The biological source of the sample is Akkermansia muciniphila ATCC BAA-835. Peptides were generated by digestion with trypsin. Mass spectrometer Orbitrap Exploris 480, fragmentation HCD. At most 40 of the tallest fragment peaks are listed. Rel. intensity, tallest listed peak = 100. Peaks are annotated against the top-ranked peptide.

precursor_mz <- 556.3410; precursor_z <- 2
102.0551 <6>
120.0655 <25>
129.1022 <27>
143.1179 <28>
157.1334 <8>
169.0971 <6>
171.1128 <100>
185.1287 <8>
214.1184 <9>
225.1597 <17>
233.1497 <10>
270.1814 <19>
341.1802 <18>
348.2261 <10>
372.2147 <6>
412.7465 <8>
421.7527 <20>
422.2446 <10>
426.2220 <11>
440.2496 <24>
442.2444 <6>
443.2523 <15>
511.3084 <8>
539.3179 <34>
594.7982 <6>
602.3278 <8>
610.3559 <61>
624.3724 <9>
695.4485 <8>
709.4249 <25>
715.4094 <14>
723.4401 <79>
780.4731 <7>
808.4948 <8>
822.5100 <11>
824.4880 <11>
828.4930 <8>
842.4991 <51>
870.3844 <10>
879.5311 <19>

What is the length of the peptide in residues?
The peptide is 11 residues long.

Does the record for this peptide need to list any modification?
No reportable modification.

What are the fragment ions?
y1-H2O 102.0551
y1 120.0655
a2 143.1179
int(AL-CO) 157.1334
b2 171.1128
int(AL) 185.1287
y2 233.1497
b3 270.1814
int(PDK) 341.1802
y8-H2O(2+) 412.7465
y8(2+) 421.7527
int(VPDK) 440.2496
int(PDKVV) 539.3179
b6 610.3559
b7 709.4249
b8 808.4948
y8-H2O 824.4880
y8 842.4991
b9 879.5311

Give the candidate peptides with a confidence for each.
VAVPDKVVALT
Assignment confidence: 0.99

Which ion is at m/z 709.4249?
You are looking at b7 at m/z 709.4249, which corresponds to the first 7 residues (VAVPDKV), charge 1+.

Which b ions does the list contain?
b2, b3, b6, b7, b8 and b9.

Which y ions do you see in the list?
y1, y2 and y8.

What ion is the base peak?
The ion observed at m/z 171.1128 is b2. It represents the first 2 residues (VA), charge 1+.